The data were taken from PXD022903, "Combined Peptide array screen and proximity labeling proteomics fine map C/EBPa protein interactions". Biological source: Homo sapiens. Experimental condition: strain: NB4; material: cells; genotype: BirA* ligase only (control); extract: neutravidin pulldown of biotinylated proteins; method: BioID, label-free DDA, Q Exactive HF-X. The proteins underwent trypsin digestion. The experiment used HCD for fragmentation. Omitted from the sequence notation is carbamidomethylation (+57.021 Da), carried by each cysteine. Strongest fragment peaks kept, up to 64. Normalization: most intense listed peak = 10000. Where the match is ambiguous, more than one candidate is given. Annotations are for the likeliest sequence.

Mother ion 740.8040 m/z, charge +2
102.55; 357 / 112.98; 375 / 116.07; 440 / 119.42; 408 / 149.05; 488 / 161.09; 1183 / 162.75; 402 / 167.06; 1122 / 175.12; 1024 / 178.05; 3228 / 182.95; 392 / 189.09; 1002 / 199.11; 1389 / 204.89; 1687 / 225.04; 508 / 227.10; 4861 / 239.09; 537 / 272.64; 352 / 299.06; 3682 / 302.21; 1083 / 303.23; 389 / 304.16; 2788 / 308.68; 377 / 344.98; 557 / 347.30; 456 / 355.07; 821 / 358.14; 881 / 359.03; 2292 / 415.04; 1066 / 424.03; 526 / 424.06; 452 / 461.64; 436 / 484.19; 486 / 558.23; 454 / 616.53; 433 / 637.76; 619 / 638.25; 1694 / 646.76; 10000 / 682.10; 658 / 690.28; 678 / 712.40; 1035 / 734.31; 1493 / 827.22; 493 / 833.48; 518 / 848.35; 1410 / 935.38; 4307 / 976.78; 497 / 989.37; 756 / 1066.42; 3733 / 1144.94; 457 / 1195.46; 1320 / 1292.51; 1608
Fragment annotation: y11++ (646.76), PE internal (227.10), y8 (935.38), y9 (1066.42), y2 (304.16), y11-NH3++ (638.25), y11 (1292.51), y6 (734.31), y7 (848.35), PE-CO internal (199.11), y10 (1195.46), a2 (161.09), y1 (175.12), b2 (189.09), PEM internal (358.14), y12++ (690.28), y11-H2O++ (637.76)
Possible peptides:
* TSPEMSNSNNDER | 0.99
Mods: none
Formula: C55H89N19O27S
Mass error: +2.6 ppm
Explained intensity: 59%
Cleavages seen: 9 of 12
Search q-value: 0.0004
Precursor neutral mass: 1479.593 Da
Stretches of unproven order: S8-D11